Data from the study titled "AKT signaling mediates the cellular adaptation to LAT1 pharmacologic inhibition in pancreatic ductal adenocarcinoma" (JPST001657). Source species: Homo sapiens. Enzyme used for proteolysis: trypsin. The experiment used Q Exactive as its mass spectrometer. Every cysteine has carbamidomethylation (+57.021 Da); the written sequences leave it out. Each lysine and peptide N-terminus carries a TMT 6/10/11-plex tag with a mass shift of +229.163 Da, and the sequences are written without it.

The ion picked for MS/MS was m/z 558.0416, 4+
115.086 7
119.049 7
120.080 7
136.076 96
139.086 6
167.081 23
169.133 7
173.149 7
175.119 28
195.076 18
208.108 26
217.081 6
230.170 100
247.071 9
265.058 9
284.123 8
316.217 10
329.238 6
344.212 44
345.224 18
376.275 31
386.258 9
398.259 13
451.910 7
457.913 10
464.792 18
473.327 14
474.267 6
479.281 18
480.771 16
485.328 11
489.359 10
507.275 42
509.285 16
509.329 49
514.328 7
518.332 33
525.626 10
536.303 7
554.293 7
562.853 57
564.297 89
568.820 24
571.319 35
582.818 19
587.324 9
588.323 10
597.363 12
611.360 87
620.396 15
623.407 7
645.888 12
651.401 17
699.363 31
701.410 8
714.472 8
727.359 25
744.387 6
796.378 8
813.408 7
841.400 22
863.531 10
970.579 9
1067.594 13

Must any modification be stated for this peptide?
Modified: yes (phosphorylation on S7).

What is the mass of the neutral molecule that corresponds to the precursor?
Applying (m/z − 1.00728) × 4 yields 2228.137 Da.

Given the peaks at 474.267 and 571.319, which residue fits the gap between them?
Gap 97.052: proline (P), residue mass 97.053.

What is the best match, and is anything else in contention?
NYGYNPS[Phospho]PVKPEGLR
Confidence in the match: high
Other possibilities: none close

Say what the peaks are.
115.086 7 none
119.049 7 none
120.080 7 none
136.076 96 immonium Y
139.086 6 none
167.081 23 none
169.133 7 none
173.149 7 none
175.119 28 y1
195.076 18 none
208.108 26 none
217.081 6 none
230.170 100 whole tag
247.071 9 none
265.058 9 PS[Phospho] internal
284.123 8 PEG internal
316.217 10 a1
329.238 6 none
344.212 44 b1
345.224 18 y3
376.275 31 none
386.258 9 none
398.259 13 none
451.910 7 none
457.913 10 none
464.792 18 y6 2+
473.327 14 none
474.267 6 y4
479.281 18 a2
480.771 16 none
485.328 11 none
489.359 10 none
507.275 42 b2
509.285 16 none
509.329 49 none
514.328 7 y7 2+
518.332 33 none
525.626 10 none
536.303 7 a3
554.293 7 y5-NH3
562.853 57 y8 2+
564.297 89 b3
568.820 24 none
571.319 35 y5
582.818 19 none
587.324 9 none
588.323 10 none
597.363 12 y9-H3PO4 2+
611.360 87 none
620.396 15 none
623.407 7 none
645.888 12 y10-H3PO4 2+
651.401 17 none
699.363 31 a4
701.410 8 none
714.472 8 none
727.359 25 b4
744.387 6 none
796.378 8 none
813.408 7 a5
841.400 22 b5
863.531 10 none
970.579 9 none
1067.594 13 none

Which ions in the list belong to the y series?
y1, y3, y4, y5, y6, y7 and y8.

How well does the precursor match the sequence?
Theoretical m/z 558.0422; mass error -1.1 ppm.

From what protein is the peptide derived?
Histone-lysine N-methyltransferase SETDB1 (SETDB1, Q15047), residues 1060 to 1074.

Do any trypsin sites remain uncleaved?
It has none.